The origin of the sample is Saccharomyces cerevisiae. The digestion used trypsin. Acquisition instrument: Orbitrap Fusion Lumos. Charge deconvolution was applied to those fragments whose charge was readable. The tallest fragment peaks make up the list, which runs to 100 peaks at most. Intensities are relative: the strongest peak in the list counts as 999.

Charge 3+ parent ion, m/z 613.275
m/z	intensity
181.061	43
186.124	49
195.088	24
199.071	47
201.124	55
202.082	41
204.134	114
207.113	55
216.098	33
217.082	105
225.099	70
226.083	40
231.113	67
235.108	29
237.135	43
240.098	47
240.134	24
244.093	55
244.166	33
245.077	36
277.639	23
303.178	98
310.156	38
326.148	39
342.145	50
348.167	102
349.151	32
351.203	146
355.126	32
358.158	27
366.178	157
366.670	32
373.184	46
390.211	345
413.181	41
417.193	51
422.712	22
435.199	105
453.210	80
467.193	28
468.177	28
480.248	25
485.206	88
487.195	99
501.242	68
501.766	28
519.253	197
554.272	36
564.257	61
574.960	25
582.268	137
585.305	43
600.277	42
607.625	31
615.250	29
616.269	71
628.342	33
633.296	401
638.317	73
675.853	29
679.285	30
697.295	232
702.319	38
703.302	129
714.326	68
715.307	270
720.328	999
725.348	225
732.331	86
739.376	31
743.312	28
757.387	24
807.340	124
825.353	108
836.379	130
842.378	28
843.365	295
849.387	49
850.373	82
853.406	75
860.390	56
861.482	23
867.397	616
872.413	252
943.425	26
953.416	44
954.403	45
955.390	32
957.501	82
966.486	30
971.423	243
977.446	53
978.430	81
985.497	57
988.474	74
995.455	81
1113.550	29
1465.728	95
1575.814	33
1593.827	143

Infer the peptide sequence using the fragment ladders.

With a charge of 3+, the precursor at m/z 613.275 amounts to 1836.803 Da as a neutral molecule.

Reading from the C-terminal end, the y series starts at water plus a proton (19.018):
y? 303.178: +284.160 = perhaps Q + R (order unknown)
y? 390.211: +87.033 = S
y? 519.253: +129.042 = E
y? 633.296: +114.043 = N
y? 720.328: +87.032 = S
y? 867.397: +147.069 = F
y? 995.455: +128.058 = Q
Between the last y ion and the whole peptide (MH+): 842.36 = a gap, left open

Beginning at a proton (1.007), read the b ions from the N-terminus:
b? 366.178: +365.171 = a gap, left open
b? 453.210: +87.032 = S
b? 600.277: +147.067 = F
b? 715.307: +115.030 = D
b? 843.365: +128.058 = Q
b? 971.423: +128.058 = Q

These singly charged ions give only part of the sequence: {365.171}SFDQQFSNES{284.160}.

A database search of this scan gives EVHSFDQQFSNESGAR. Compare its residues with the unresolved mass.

365.171 = EVH (calculated 365.170)
284.160 = GAR (calculated 284.160)
The peptide's calculated mass is 1836.803 Da.

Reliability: 0.99
Assigned peaks: 199.071 = ES-H2O internal | 201.124 = a2 | 202.082 = SN internal | 207.113 = SF-CO internal | 216.098 = SGA internal | 217.082 = ES internal | 225.099 = HS internal | 235.108 = SF internal | 237.135 = VH internal | 244.093 = DQ internal | 303.178 = y3 | 348.167 = b3-H2O | 349.151 = b6-H2O++ | 358.158 = b6++ | 366.178 = b3 | 373.184 = y4-NH3 | 390.211 = y4 | 413.181 = b7-H2O++ | 435.199 = b4-H2O | 453.210 = b4 | 487.195 = HSFD internal | 501.242 = y5-H2O | 519.253 = y5 | 582.268 = b5-H2O | 600.277 = b5 | 616.269 = y6-NH3 | 633.296 = y6 | 697.295 = b6-H2O | 702.319 = y7-H2O | 703.302 = y7-NH3 | 715.307 = b6 | 720.328 = y7 | 825.353 = b7-H2O | 843.365 = b7 | 849.387 = y8-H2O | 850.373 = y8-NH3 | 867.397 = y8 | 943.425 = a8 | 953.416 = b8-H2O | 954.403 = b8-NH3 | 971.423 = b8 | 977.446 = y9-H2O | 978.430 = y9-NH3 | 995.455 = y9